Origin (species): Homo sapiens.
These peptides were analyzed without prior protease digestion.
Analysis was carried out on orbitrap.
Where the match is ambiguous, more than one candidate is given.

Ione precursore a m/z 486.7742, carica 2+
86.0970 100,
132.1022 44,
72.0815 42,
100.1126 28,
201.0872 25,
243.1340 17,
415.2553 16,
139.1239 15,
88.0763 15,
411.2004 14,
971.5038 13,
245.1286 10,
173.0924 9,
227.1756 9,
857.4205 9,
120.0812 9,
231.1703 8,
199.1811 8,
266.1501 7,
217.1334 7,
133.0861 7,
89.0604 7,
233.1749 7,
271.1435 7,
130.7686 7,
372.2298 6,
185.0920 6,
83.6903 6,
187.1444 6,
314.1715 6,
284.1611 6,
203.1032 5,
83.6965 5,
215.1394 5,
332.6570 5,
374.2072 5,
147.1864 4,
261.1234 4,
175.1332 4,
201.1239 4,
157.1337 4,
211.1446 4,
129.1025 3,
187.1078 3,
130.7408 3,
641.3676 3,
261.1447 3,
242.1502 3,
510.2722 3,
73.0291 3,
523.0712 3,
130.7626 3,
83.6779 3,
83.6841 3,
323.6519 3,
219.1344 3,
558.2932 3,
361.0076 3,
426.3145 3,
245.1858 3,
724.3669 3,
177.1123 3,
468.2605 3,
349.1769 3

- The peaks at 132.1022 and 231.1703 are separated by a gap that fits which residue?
  The match is valine (V): gap 99.0681, residue mass 99.0684.

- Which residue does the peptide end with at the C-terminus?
  L/I, leucine or isoleucine.

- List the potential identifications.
  AELPFPSVL
Assignment confidence: confident, 99%

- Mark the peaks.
  72.0815 immonium V, 86.0970 immonium L/I, 120.0812 immonium F, 132.1022 y1, 173.0924 a2, 185.0920 PS internal, 187.1078 SV internal, 201.0872 b2, 211.1446 LP internal, 215.1394 EL-CO internal, 217.1334 PF-CO internal, 231.1703 y2, 243.1340 EL internal, 245.1286 PF internal, 266.1501 PSV-H2O internal, 284.1611 PSV internal, 314.1715 b3, 415.2553 y4, 558.2932 b5, 641.3676 y6-H2O, 724.3669 b7-H2O

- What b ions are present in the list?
  b2, b3 and b5.